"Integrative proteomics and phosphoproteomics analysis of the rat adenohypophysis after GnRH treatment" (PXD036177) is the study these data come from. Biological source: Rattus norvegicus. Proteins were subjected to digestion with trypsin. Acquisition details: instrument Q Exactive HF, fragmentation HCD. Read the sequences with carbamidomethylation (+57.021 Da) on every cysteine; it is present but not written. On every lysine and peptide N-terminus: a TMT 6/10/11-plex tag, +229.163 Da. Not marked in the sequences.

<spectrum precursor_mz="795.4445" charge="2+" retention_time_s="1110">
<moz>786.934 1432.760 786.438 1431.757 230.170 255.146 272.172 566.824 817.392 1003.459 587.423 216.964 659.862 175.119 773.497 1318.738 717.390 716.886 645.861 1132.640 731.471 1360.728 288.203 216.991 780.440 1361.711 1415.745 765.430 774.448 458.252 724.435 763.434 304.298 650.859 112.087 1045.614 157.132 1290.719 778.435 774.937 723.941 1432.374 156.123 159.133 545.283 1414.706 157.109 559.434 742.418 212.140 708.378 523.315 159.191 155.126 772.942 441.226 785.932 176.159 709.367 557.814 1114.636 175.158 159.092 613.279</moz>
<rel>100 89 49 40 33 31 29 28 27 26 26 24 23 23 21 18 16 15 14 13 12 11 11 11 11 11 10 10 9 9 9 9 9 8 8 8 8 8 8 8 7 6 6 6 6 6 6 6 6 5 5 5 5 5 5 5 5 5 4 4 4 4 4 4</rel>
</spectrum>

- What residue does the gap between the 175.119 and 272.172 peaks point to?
  Observed 97.053, residue mass 97.053, matched to proline (P).

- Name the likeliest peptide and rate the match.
  1. KGESGQSWPR (0.99)

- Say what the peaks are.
  175.119 is y1+; 272.172 is y2+; 458.252 is y3+; 545.283 is y4+; 817.392 is y7+; 1003.459 is y9+; 587.423 is b1+; 773.497 is b3+; 1045.614 is b6+; 523.315 is b6++; 1132.640 is b7+; 566.824 is b7++; 1318.738 is b8+; 659.862 is b8++; 1415.745 is b9+; 708.378 is b9++; 157.109 is y1-H2O+; 255.146 is y2-NH3+; 441.226 is y3-NH3+; 1114.636 is b7-H2O+; 557.814 is b7-H2O++; 650.859 is b8-H2O++; 559.434 is a1+; 1290.719 is a8+; 786.438 is precursor-H2O++; 786.934 is precursor-NH3++; 112.087 is imm. R-NH3; 159.092 is imm. W; 230.170 is intact tag

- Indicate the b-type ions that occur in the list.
  b1, b3, b6, b7, b8 and b9.

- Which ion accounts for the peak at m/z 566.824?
  Peak m/z 566.824 -> b7++: the first 7 residues (KGESGQS), charge 2+.

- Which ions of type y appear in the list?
  y1, y2, y3, y4, y7 and y9.